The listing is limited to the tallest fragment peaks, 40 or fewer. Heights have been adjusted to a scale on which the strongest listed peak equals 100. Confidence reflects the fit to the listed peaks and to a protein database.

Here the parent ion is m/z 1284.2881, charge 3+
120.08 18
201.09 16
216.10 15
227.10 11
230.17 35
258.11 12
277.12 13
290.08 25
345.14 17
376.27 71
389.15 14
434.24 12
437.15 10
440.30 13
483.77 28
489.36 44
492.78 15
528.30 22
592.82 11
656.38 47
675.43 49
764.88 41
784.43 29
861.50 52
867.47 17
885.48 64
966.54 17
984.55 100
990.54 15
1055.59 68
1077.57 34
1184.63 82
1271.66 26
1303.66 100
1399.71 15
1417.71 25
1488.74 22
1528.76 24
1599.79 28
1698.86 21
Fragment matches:
- 1303.66: y(9)+
- 984.55: b(7)+
- 1184.63: b(9)+
- 376.27: y(1)+
- 1055.59: b(8)+
- 885.48: b(6)+
- 861.50: y(5)+
- 675.43: y(3)+
- 656.38: b(4)+
- 489.36: y(2)+
- 230.17: tag ion
- 1077.57: y(7)+
- 784.43: b(5)+
- 1599.79: b(13)+
- 1271.66: b(10)+
- 1417.71: y(10)+
- 290.08: internal EC(+57.02)
- 1528.76: b(12)+
- 1488.74: y(11)+
- 1698.86: b(14)+
- 120.08: F immonium
- 966.54: b(7)-H2O+
- 345.14: internal TDQ
- 867.47: b(6)-H2O+
- 201.09: internal AE
- 990.54: y(6)+
- 216.10: internal SQ
- 1399.71: b(11)+
- 389.15: internal C(+57.02)EV
- 277.12: internal FE
- 440.30: b(2)+
- 258.11: internal QE
- 227.10: internal PE
- 437.15: internal FEC(+57.02)
Plausible peptides:
* (+229.16)-PLTDQTVAESQEAVFEC(+57.02)EVANPESEGEWLK(+229.16) (very strong)
Formula: C162[13C]8H262N38[15N]2O59S | Precursor error: -6.1 ppm | Cleavages seen: 21 of 29 | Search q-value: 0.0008 | Observed mass: 3849.842 Da | Peptide ends: one end was not made by the enzyme | Stretches of unproven order: P1-L2, T3-D4, F15-V19, P22-E23, G26-E27

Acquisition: Proteolysis: trypsin. Ions fragmented via HCD.